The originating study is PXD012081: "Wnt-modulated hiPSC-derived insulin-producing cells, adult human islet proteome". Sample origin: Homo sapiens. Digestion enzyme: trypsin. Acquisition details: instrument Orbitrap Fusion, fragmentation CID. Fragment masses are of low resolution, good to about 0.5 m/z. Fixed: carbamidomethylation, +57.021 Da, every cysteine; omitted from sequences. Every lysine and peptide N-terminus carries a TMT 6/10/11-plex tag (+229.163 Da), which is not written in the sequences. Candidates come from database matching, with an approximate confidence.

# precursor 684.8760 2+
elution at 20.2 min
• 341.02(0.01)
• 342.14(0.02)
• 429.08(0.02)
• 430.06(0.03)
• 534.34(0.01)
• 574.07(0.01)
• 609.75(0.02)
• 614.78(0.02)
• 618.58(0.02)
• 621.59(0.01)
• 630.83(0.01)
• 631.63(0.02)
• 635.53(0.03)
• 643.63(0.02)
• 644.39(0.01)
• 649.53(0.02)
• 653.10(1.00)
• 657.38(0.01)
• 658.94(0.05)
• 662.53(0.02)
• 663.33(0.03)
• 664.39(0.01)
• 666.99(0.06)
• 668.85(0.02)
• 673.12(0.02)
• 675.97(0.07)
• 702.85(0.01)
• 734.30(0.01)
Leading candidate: M[+15.9949]EEVTGTK
Probability: 0.90
Modifications: oxidation on M1 | Elemental formula: C52[13C]8H103N11[15N]2O20S | Theoretical neutral mass: 1367.7372 Da | Mass error: +0.2 ppm | Intensity explained: 4% | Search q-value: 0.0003 | Source protein: Insulin-like growth factor 1 receptor (IGF1R, P08069) | Observed mass: 1367.737 Da
Interpreted peaks: 675.97 p-H2O(2+)